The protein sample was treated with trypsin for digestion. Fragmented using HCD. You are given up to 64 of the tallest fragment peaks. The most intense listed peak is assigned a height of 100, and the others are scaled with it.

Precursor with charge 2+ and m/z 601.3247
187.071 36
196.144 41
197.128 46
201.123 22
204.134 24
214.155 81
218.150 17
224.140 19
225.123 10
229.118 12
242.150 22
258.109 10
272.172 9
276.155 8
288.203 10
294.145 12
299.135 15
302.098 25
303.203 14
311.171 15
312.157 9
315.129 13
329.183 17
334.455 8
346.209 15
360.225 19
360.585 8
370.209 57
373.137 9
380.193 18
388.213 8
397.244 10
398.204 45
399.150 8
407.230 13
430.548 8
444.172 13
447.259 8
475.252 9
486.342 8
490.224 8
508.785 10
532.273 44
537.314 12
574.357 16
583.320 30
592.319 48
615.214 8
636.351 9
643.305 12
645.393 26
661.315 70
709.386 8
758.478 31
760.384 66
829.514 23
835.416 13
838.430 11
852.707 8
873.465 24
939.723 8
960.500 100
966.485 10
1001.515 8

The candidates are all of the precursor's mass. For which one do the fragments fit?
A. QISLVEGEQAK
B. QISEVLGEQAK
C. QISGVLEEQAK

A = QISLVEGEQAK. Matched b and y ions per candidate: 10 for A, 8 for B and 7 for C.

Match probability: 0.99
Annotated peaks:
y2+ 218.15
y3+ 346.21
y4+ 475.25
y5+ 532.27
y6+ 661.32
y7+ 760.38
y8+ 873.47
y9+ 960.50
b2+ 242.15
b3+ 329.18
y2-NH3+ 201.12
y6-H2O+ 643.31
b2-H2O+ 224.14
b2-NH3+ 225.12
b3-H2O+ 311.17
b3-NH3+ 312.16
b7-H2O+ 709.39
b8-H2O+ 838.43
b9-H2O+ 966.49
a2+ 214.16
precursor-H2O++ 592.32
internal-VE 229.12
internal-EQ 258.11
internal-GEQ 315.13
Likely co-fragmented peptide: DADAALAGLKEK [z=2] - b2+ 187.07, y2+ 276.16, b3+ 302.10, b4+ 373.14, b5+ 444.17, y5+ 574.36, y6+ 645.39, y7+ 758.48, y8+ 829.51